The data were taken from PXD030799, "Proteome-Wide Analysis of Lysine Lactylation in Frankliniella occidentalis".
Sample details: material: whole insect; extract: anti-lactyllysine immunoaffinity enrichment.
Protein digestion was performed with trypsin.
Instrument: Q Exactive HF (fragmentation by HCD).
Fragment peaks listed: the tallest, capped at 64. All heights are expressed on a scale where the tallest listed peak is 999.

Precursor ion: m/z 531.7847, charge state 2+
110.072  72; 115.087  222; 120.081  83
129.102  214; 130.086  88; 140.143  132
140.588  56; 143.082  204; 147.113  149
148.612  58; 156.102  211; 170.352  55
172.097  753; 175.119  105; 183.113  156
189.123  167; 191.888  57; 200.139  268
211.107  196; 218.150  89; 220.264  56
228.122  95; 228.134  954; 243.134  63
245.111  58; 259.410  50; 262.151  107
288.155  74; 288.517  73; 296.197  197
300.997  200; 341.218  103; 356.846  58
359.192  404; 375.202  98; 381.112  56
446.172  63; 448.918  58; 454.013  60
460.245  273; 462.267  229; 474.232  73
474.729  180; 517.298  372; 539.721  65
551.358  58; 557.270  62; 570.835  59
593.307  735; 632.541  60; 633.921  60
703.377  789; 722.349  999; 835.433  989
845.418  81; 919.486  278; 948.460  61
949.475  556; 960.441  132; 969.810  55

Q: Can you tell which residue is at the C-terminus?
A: Arginine, R.

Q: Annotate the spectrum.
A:
175.12  y1
200.14  a2
211.11  b2-NH3
228.13  b2
243.13  int IE
262.15  y2
288.16  y4-H2O^2+
341.22  b3
462.27  y3
593.31  y4
722.35  y5
835.43  y6
949.48  y7

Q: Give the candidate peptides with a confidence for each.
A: INIEMK(+72.02)SR
Confidence: very likely, 90%

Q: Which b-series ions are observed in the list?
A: b2 and b3.